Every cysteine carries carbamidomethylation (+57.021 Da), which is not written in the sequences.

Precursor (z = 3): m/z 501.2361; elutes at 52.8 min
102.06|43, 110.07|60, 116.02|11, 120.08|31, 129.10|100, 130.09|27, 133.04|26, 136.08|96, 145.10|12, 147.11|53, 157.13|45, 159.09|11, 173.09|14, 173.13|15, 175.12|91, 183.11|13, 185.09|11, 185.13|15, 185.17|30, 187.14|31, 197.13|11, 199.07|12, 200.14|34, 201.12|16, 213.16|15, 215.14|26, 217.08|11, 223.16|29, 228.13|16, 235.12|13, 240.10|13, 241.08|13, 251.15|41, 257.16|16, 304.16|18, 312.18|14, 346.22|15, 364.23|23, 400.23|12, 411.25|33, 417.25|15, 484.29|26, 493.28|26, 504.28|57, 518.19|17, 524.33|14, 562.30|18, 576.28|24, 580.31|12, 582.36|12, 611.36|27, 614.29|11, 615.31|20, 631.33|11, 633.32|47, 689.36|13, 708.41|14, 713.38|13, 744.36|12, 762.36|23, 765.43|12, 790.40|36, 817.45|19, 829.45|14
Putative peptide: HIVE[+14.0157]SCEESLER (very weak)
Precursor neutral mass: 1500.686 Da
Peak assignments:
175.12	y1 +R
304.16	y2 +E
417.25	y3 +L
504.28	y4 +S
633.32	y5 +E
762.36	y6 +E
251.15	b2 +HI
493.28	b4 +VE[+14.0157]
580.31	b5 +S
615.31	y5-H2O
744.36	y6-H2O
562.30	b5-H2O
223.16	a2
102.06	imm(E)
110.07	imm(H)
133.04	imm(C(cam))

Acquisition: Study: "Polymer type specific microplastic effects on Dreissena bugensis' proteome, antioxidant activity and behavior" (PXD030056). The sample was sourced from Dreissena rostriformis bugensis. Conditions of this sample: material: digestive gland. Digestion of the proteins employed trypsin. The mass spectrometer was Q Exactive HF-X.